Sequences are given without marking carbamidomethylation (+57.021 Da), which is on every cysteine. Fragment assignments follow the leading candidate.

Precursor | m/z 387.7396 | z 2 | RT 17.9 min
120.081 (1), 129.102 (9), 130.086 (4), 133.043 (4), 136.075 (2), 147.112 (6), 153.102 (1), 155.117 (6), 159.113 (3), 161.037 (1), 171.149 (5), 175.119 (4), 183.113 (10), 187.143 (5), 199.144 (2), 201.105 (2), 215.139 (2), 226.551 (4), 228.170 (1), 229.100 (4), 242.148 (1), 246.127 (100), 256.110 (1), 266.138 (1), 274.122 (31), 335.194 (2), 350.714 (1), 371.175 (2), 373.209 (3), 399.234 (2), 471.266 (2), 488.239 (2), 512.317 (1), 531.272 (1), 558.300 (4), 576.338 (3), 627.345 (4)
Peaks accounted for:
147.112 → y1+
335.194 → y3+
576.338 → y5+
199.144 → b2+
129.102 → y1-H2O+
130.086 → y1-NH3+
171.149 → a2+
Suggested sequence: VVIQTSK
Chance of being right: 0.75
Measured neutral mass: 773.465 Da

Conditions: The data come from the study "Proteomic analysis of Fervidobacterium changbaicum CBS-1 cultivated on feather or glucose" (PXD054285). The sample analysed here came from Fervidobacterium changbaicum. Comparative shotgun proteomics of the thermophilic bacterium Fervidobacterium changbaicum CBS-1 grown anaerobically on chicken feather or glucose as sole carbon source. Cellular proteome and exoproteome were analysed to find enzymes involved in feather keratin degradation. enzyme=trypsin. Mass spectrometer: Orbitrap Exploris 480.